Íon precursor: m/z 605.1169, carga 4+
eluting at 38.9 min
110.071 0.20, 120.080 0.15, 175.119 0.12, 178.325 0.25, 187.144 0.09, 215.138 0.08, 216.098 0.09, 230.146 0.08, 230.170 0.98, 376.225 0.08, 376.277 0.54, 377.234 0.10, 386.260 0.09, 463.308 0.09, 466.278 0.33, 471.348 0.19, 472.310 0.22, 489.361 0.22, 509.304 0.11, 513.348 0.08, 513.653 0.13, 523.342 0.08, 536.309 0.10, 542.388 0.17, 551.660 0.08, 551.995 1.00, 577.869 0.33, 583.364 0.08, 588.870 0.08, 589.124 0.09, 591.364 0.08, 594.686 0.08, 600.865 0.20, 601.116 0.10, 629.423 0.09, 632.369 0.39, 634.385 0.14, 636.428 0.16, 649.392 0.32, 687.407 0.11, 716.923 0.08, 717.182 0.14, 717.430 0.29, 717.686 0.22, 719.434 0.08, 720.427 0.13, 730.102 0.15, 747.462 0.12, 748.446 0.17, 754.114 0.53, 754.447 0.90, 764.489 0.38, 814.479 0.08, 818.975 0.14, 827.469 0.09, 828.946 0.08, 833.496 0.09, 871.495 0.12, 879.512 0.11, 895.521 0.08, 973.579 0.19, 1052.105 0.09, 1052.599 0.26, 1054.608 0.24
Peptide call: NK(tmt)PVK(tmt)ELRDDQFLK(tmt) (prob. 0.99)
Formula: C101[13C]12H188N25[15N]3O29 | Calculated monoisotopic mass: 2416.4411 Da | Explained intensity: 48% | Bonds covered: 8 of 13 | Source protein: Transcription elongation factor SPT6 (SUPT6H, Q7KZ85) | Residues: 642-655 | Species: Homo sapiens | Order taken from the database: N1-K2, P3-K5, L7-D9
Matched peaks: 120.08 F immonium, 230.17 intact tag, 376.28 y(1)+, 471.35 y(2)-H2O+, 472.31 b(2)+, 489.36 y(2)+, 513.35 b(5)++, 513.65 b(9)+++, 552.00 b(10)+++, 577.87 b(6)++, 594.69 b(11)+++, 600.87 p-NH3++++, 601.12 p-NH3++++ isotope, 632.37 y(8)++, 636.43 y(3)+, 649.39 y(12)+++, 747.46 y(4)-NH3+, 764.49 y(4)+, 818.98 b(10)-NH3++, 879.51 y(5)+, 973.58 y(12)++

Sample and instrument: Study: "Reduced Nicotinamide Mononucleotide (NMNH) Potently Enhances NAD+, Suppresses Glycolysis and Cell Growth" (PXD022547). The specimen is from Homo sapiens. Sample conditions: material: cultured cells. The proteins were cleaved with trypsin. The peptide ions were fragmented by HCD; the mass spectrometer was Orbitrap Fusion Lumos.